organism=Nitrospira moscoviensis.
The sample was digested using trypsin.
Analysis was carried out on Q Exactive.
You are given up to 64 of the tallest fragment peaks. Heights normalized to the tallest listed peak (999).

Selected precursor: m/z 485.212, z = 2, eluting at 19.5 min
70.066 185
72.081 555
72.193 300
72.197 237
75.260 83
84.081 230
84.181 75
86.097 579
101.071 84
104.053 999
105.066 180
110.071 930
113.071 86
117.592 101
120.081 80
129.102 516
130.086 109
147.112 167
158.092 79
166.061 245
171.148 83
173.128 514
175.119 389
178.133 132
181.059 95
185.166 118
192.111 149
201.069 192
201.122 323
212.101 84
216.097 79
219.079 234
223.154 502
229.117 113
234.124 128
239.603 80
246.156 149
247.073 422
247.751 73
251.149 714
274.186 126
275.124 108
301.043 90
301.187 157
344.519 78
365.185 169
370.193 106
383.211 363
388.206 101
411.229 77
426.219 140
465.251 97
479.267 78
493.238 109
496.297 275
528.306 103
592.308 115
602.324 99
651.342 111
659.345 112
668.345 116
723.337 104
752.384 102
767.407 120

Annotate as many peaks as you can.
72.081 imm. V; 84.081 imm. K-NH3; 101.071 imm. Q; 104.053 imm. M; 129.102 y_1-H2O; 130.086 y_1-NH3; 147.112 y_1; 201.122 y_2-NH3; 219.079 a_2; 247.073 b_2; 301.187 y_3-CH4SO; 365.185 y_3; 493.238 y_4; 592.308 y_5; 723.337 y_6

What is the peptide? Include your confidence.
MDMVQM(+15.99)AK
Chance of being right: 0.99

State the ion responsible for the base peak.
m/z 104.053 is imm. M: the immonium ion of methionine.

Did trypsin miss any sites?
None were missed.

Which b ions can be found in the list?
b2.